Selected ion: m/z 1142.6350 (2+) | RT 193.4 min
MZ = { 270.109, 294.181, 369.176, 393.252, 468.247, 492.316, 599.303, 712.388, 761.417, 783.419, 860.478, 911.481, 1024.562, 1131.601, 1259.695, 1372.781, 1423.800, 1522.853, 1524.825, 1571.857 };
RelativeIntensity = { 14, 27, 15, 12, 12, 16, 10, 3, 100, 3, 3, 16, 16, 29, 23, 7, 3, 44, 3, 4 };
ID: ILEQDLAQLKGDVVPGDVVFK picked at isotope +1
Match confidence: good, 90%
Modified residues: none | Bond coverage: 11 of 20
Labelled peaks:
270.109: int(PGD)
294.181: y2
369.176: int(VPGD)
393.252: y3
468.247: int(PGDVV)
492.316: y4
599.303: b5
712.388: b6
761.417: y7
783.419: b7
860.478: y8
911.481: b8
1024.562: b9
1131.601: y11
1259.695: y12
1372.781: y13
1522.853: b14
1571.857: y15

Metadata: Derived from Pseudomonas putida KT2440. The sample: strain: PaW85 (KT2440 isogenic); material: whole cells; genotype: truA deletion; medium: M9 glucose + casamino acids; time: mid-log phase. Protein cleavage by trypsin. Mass spectrometer: LTQ Orbitrap XL.